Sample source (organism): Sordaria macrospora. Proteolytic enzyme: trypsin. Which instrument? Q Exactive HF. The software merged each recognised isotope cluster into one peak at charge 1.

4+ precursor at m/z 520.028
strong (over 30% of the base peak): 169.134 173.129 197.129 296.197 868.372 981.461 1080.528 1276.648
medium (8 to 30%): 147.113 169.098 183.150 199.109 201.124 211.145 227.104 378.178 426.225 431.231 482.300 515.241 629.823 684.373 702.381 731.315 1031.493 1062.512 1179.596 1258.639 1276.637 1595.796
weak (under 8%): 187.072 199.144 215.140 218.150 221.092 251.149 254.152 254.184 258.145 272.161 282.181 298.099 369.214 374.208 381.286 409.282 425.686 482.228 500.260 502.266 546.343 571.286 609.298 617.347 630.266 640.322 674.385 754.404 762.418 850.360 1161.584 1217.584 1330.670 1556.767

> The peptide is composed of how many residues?
19 residues.

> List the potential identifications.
{"SIAPIYGVPVVLHTDHC(+57.02)AK": "high"}

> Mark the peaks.
mz,ion
147.11,y1
218.15,y2
378.18,y3
515.24,y4
630.27,y5
731.32,y6
868.37,y7
981.46,y8
1080.53,y9
1179.60,y10
1276.65,y11
426.23,y11^3
1595.80,y14
201.12,b2
272.16,b3
369.21,b4
482.30,b5
702.38,b7
850.36,y7-H2O
425.69,y7-H2O^2
482.23,y8-H2O^2
1062.51,y9-H2O
1161.58,y10-H2O
1258.64,y11-H2O
629.82,y11-H2O^2
254.15,b3-H2O
684.37,b7-H2O
173.13,a2
674.39,a7
169.10,internal-AP
169.13,internal-VP-CO
183.15,internal-PI-CO
197.13,internal-VP
199.14,internal-VV
211.15,internal-PI
221.09,internal-YG
251.15,internal-LH
282.18,internal-IAP
296.20,internal-VPV
298.10,internal-HC(+57.02)
374.21,internal-PIY
409.28,internal-PVVL
431.23,internal-PIYG
546.34,internal-PVVLH

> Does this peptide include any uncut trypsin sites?
No missed cleavages.